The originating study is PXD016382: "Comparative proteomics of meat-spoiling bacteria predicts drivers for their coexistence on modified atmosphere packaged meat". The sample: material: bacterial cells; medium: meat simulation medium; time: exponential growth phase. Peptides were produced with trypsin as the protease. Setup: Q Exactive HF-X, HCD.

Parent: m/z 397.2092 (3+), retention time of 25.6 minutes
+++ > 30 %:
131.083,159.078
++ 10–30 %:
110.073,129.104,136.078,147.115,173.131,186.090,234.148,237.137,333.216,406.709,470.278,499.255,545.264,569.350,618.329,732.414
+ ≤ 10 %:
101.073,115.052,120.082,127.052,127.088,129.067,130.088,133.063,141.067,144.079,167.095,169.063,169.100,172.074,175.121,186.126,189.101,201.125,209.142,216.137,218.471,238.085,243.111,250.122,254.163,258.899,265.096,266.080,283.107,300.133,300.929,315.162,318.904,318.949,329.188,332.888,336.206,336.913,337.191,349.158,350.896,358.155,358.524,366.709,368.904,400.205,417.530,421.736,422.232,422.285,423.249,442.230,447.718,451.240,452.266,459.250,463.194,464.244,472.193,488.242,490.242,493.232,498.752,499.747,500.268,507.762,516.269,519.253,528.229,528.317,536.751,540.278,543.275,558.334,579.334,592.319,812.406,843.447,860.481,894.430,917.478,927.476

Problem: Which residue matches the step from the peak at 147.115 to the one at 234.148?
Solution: A gap of 87.033 fits serine (S), residue mass 87.032.

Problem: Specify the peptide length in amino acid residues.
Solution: 11 residues in total.

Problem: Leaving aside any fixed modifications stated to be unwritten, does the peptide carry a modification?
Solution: No reportable modification.

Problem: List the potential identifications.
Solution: SANGQYVHVSK
Confidence: high

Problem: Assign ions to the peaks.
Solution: 101.073 is imm. Q | 110.073 is imm. H | 129.104 is y1-H2O | 130.088 is y1-NH3 | 131.083 is a2 | 136.078 is imm. Y | 141.067 is b2-H2O | 144.079 is internal-NG-CO | 147.115 is y1 | 159.078 is b2 | 172.074 is internal-NG | 186.090 is internal-AN | 209.142 is internal-VH-CO | 216.137 is y2-H2O | 234.148 is y2 | 237.137 is internal-VH | 243.111 is internal-ANG | 300.133 is internal-NGQ | 333.216 is y3 | 336.206 is internal-VHV | 349.158 is internal-GQY | 366.709 is y6(2+) | 400.205 is internal-YVH | 421.736 is y7-H2O(2+) | 422.232 is y7-NH3(2+) | 452.266 is y4-H2O | 459.250 is y8(2+) | 470.278 is y4 | 507.762 is y9-NH3(2+) | 516.269 is y9(2+) | 543.275 is y10-NH3(2+) | 569.350 is y5 | 732.414 is y6 | 843.447 is y7-NH3 | 860.481 is y7 | 917.478 is y8

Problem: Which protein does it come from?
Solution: dextransucrase (KIJ07_01180, A0ABS7V231, Leuconostoc gelidum), residues 1673 to 1683.

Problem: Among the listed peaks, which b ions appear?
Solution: b2.